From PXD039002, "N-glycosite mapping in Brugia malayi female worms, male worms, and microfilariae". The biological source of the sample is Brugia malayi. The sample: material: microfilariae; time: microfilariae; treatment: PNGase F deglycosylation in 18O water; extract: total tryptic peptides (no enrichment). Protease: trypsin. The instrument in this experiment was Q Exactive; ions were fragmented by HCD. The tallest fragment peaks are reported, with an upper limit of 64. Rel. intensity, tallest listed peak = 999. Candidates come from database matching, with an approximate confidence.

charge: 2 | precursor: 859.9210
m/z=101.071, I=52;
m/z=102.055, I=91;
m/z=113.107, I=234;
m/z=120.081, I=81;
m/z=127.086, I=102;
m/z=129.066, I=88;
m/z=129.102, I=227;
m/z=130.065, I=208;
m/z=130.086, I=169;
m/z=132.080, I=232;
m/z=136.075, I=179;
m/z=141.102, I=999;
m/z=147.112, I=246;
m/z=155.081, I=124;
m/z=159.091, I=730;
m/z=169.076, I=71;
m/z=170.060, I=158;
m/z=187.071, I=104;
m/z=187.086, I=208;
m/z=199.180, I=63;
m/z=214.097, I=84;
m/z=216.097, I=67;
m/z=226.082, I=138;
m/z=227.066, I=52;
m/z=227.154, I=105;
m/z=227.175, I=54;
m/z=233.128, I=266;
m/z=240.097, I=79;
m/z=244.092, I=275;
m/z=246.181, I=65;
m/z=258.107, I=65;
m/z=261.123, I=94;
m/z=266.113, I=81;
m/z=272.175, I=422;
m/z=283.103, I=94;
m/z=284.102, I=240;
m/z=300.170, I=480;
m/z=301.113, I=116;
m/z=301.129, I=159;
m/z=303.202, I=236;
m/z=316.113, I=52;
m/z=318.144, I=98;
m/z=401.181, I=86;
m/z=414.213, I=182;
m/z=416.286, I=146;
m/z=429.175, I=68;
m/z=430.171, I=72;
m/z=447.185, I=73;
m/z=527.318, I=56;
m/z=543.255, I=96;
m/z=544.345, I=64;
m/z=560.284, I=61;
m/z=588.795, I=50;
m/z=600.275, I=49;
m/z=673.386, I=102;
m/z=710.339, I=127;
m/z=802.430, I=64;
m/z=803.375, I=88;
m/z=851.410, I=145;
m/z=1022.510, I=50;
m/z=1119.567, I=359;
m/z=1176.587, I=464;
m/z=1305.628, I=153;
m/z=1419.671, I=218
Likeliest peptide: IWNEGPYGEEQLGVK
Confidence in the match: very high
Elemental formula: C78H115N19O25
Monoisotopic mass: 1717.8312 Da
Cleavages seen: 13 of 14
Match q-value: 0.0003
Source protein: Bm13793 (Bm13793, A0A0H5S100)
Location: 303-317
Organism: Brugia malayi
Precursor neutral mass: 1717.827 Da
What each peak is: y1 = 147.112, y2 = 246.181, y3 = 303.202, y4 = 416.286, y5 = 544.345, y6 = 673.386, y7 = 802.430, y9 = 1022.510, y10 = 1119.567, y10++ = 560.284, y11 = 1176.587, y11++ = 588.795, y12 = 1305.628, y13 = 1419.671, y13++ = 710.339, y14++ = 803.375, b2 = 300.170, b3 = 414.213, b4 = 543.255, b5 = 600.275, y1-H2O = 129.102, y1-NH3 = 130.086, y5-NH3 = 527.318, a2 = 272.175, parent-NH3++ = 851.410, internal GP-CO = 127.086, internal GP = 155.081, internal EG = 187.071, internal NE-CO = 216.097, internal NE-H2O = 226.082, internal PY-CO = 233.128, internal EQ-H2O = 240.097, internal NE = 244.092, internal EQ = 258.107, internal PY = 261.123, internal NEG-H2O = 283.103, internal NEG = 301.113, internal WN = 301.129, internal GEE = 316.113, internal GPY = 318.144, internal WNE = 430.171, internal EGPY = 447.185, imm Q = 101.071, imm E = 102.055, imm Y = 136.075, imm W = 159.091